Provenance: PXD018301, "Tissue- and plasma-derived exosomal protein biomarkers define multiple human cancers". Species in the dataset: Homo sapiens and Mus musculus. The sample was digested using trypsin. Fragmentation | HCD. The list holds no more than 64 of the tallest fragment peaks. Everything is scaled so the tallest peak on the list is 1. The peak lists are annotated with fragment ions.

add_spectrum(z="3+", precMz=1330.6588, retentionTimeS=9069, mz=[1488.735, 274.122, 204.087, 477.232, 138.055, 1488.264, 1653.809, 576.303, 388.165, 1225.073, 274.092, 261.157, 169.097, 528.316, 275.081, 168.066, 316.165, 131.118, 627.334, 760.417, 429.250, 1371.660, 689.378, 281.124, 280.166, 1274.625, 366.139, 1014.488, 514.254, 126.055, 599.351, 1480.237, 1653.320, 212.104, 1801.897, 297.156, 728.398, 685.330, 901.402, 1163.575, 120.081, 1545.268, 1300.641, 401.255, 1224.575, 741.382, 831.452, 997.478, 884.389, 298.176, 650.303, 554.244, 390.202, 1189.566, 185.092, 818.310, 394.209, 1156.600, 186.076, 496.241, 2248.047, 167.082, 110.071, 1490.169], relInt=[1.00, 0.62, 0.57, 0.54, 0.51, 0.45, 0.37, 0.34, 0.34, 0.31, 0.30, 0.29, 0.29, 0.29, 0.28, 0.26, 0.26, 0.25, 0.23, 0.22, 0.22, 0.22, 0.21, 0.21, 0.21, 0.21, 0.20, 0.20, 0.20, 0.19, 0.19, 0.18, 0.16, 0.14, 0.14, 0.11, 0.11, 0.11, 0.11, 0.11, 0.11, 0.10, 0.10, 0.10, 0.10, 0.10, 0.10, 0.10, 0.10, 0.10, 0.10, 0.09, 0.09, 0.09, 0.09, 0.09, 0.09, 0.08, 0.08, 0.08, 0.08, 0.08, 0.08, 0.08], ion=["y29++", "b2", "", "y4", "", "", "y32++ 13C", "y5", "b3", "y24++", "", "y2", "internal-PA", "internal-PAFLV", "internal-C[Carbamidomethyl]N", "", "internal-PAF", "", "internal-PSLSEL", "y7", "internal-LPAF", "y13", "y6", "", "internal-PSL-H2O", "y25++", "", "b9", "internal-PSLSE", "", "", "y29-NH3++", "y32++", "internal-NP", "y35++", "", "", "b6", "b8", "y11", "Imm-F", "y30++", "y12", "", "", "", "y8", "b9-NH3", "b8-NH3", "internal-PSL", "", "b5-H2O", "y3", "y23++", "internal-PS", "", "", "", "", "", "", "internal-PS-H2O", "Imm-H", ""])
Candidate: LC[Carbamidomethyl]NPSLSELPAFLVAEGGLN[Deamidated]SGFMIAHC[Carbamidomethyl]TAAALVSENK
Match probability: 75%
Alternatives: none
Precursor neutral mass: 3988.955 Da